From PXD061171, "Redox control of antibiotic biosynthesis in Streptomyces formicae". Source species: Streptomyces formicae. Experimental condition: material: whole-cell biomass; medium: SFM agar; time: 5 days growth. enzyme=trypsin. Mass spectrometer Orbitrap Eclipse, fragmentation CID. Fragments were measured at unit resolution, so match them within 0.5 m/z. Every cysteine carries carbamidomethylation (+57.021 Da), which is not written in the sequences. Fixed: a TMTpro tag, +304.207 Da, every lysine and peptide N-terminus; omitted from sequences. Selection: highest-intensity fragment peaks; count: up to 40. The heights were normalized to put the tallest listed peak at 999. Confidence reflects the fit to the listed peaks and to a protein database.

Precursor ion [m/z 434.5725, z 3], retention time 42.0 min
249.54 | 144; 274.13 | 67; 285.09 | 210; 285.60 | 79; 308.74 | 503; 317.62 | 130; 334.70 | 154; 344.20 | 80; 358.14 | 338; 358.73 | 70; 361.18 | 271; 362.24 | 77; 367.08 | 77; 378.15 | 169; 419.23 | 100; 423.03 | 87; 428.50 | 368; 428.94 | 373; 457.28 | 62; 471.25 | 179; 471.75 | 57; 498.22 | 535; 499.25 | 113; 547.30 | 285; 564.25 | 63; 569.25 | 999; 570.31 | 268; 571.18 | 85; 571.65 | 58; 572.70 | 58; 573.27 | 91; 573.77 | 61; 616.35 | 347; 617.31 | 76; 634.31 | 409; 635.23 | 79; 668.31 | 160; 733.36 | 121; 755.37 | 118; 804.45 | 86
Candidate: GGQSVAHWR
Confidence: secure
Also possible: none
Modified residues: only the fixed ones | Elemental formula: C51[13C]7H89N17[15N]2O15 | Calculated mass: 1300.6961 Da | Error: -0.3 ppm | Bond coverage: 8 of 8 | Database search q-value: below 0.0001 | Protein match: Aminopeptidase N (KY5_5634, A0A291QGC1) | Residues: 207-215 | Species: Streptomyces formicae | Observed mass: 1300.696 Da | Order not shown by the fragments: none
Marked peaks:
249.54,y3²⁺
274.13,b3²⁺
285.09,y4²⁺
308.74,b4-H2O²⁺
317.62,b4²⁺
334.70,y5²⁺
344.20,y2-NH3
358.14,b5-H2O²⁺
361.18,y2
362.24,b1
367.08,b5²⁺
378.15,y6²⁺
419.23,b2
428.94,precursor-H2O³⁺
471.75,b7²⁺
498.22,y3
499.25,y3 isotope
547.30,b3
564.25,b8²⁺
569.25,y4
570.31,y4 isotope
616.35,b4-H2O
634.31,b4
635.23,b4 isotope
668.31,y5
733.36,b5
755.37,y6
804.45,b6